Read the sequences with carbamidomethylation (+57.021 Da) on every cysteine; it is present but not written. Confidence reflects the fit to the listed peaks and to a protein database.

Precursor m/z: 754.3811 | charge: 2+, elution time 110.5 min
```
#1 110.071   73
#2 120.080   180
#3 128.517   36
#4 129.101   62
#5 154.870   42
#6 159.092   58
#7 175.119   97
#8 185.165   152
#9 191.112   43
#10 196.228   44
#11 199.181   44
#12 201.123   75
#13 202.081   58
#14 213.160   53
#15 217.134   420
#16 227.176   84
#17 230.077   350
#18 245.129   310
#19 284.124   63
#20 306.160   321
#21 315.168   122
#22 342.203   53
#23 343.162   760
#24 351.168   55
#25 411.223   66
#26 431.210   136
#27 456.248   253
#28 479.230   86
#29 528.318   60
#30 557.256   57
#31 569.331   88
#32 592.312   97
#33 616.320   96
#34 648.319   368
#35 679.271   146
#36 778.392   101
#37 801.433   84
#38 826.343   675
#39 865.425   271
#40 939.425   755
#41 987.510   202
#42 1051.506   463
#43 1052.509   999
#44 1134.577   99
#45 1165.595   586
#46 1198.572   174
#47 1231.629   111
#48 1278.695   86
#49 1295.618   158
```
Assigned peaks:
  175.119 y1 +R
  306.160 y2 +M
  679.271 y5 +EED
  826.343 y6 +F
  939.425 y7 +L
  1052.509 y8 +L
  1165.595 y9 +L
  230.077 b2 +ND
  343.162 b3 +L
  456.248 b4 +L
  569.331 b5 +L
  202.081 a2
  315.168 a3
  199.181 internal LL-CO
  227.176 internal LL
  342.203 internal DLL
  120.080 imm. F
Proposed sequence: NDLLLLFEEDMR
ID confidence: near certain
Theoretical neutral mass: 1506.7388 Da | Precursor error: +5.8 ppm | Cleavages seen: 8 of 11 | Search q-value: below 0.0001 | From protein: Guanylate-binding protein, N-terminal domain-containing protein (TGME49_304990, A0A125YQM6) | Location: 666-677 | Taxon: Toxoplasma gondii

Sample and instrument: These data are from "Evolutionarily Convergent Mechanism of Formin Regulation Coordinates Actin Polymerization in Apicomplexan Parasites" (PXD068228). The sample material stems from Toxoplasma gondii ME49. The sample: strain: ME49; extract: in-gel tryptic digest. The protease used was trypsin. Instrument of acquisition: Orbitrap Eclipse.